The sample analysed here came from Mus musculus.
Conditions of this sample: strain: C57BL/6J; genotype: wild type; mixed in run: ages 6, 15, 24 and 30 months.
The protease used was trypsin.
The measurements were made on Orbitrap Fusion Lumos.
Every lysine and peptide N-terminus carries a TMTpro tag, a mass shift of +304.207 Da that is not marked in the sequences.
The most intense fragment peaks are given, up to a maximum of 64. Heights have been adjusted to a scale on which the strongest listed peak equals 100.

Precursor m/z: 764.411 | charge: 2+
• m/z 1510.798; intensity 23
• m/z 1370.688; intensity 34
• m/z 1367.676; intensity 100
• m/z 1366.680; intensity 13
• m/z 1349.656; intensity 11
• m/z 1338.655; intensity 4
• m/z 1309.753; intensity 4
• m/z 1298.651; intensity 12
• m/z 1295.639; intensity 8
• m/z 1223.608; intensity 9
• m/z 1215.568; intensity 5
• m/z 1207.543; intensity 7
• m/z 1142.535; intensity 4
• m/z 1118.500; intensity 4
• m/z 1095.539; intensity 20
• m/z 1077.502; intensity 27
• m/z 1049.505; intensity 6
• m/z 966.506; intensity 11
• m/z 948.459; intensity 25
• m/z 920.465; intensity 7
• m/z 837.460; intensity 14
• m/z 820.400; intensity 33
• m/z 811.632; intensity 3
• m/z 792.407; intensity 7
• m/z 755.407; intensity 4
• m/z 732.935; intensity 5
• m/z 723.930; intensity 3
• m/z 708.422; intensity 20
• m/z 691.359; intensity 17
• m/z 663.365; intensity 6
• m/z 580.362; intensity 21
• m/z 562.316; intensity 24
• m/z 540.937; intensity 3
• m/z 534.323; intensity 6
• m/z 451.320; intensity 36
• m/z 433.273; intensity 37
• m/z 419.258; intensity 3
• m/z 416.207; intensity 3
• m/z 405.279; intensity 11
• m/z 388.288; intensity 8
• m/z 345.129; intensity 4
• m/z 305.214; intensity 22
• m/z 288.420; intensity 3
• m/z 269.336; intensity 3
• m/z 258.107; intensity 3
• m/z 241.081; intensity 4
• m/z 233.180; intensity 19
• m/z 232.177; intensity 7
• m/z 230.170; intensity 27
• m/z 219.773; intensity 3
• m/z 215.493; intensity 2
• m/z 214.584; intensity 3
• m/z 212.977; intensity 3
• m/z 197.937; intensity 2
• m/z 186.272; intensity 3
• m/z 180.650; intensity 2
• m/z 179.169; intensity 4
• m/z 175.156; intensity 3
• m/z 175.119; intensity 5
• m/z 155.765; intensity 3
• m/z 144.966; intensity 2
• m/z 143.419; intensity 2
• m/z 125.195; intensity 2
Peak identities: y1 at 451.320; y2 at 580.362; y3 at 708.422; y4 at 837.460; y5 at 966.506; y6 at 1095.539; b1 at 433.273; b2 at 562.316; b3 at 691.359; b4 at 820.400; b5 at 948.459; b6 at 1077.502; a1 at 405.279; a2 at 534.323; a3 at 663.365; a4 at 792.407; a5 at 920.465; a6 at 1049.505; precursor-H2O++ at 755.407; int. EQ at 258.107; intact tag at 305.214
Potential peptides: {"QEEEQEK": 0.99}
Modifications: only the fixed ones
Molecular formula: C52[13C]14H108N12[15N]4O24
Monoisotopic mass: 1526.8073 Da
Share of listed intensity explained: 49%
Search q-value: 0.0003
Observed mass: 1526.807 Da
Residues the ladder does not order: none